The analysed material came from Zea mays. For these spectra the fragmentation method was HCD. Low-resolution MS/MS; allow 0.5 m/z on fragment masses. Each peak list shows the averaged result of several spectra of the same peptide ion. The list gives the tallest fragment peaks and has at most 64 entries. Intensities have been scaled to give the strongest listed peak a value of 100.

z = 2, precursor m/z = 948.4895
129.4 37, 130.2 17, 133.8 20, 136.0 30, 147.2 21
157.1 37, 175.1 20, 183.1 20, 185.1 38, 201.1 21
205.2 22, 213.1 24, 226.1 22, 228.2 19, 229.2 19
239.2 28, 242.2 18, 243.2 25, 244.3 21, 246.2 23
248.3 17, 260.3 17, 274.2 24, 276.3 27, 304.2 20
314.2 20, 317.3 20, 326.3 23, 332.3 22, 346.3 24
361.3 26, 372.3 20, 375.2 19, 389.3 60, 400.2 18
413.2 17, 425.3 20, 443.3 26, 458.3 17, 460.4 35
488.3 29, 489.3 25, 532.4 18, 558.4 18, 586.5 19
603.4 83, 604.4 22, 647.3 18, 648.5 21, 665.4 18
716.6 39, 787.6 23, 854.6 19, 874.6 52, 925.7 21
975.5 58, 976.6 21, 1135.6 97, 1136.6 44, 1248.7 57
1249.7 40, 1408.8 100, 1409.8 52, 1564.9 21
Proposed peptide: ALFGVC[Carbamidomethyl]LC[Carbamidomethyl]TSAINQLTK (0.99)
PTMs: carbamidomethylation on C6 and carbamidomethylation on C8
Chemical formula: C82H138N22O25S2
Matched intensity: 58%
Backbone bonds with an ion: 15 of 16
Order not fixed by the main ion series: A1-L2
Peak identities: y1 147.2 | y2 248.3 | y3 361.3 | y4 489.3 | y5 603.4 | y6 716.6 | y7 787.6 | y8 874.6 | y9 975.5 | y10 1135.6 | y11 1248.7 | y12 1408.8 | y14 1564.9 | b2 185.1 | b3 332.3 | b4 389.3 | b5 488.3 | b6 648.5 | b3-H2O 314.2 | a2 157.1 | a3 304.2 | a5 460.4 | y5 M+1 604.4 | y9 M+1 976.6 | y10 M+1 1136.6 | y11 M+1 1249.7 | y12 M+1 1409.8